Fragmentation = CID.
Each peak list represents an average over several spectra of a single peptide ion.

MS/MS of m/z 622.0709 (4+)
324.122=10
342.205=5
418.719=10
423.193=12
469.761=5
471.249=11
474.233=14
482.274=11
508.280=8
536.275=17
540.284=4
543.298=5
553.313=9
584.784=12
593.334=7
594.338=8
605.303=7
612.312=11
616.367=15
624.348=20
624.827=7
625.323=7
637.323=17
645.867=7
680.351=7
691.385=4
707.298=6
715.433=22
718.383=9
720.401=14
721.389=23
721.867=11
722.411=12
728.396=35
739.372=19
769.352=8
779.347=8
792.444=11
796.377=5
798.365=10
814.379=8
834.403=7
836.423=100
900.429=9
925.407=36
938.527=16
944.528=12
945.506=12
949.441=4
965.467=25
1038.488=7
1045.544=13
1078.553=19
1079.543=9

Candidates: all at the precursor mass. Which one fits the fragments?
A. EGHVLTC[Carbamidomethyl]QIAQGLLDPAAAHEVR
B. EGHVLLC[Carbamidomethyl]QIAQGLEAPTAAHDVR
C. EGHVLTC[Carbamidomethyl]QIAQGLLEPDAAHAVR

Answer: C
The counts of b and y ions that match are 11 for A, 6 for B and 15 for C.

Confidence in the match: very strong, 99%
Fragment assignments: 324.122: b3; 418.719: y8++; 423.193: b4; 474.233: y9-H2O++; 482.274: y4; 508.280: a5; 536.275: b5; 553.313: y5; 624.348: y6; 624.827: y12++; 625.323: y12++ isotope; 637.323: b6; 680.351: y13-NH3++; 739.372: y7; 779.347: b7-H2O; 836.423: y8; 925.407: b8; 965.467: y9; 1038.488: b9; 1078.553: y10; 1079.543: y10 isotope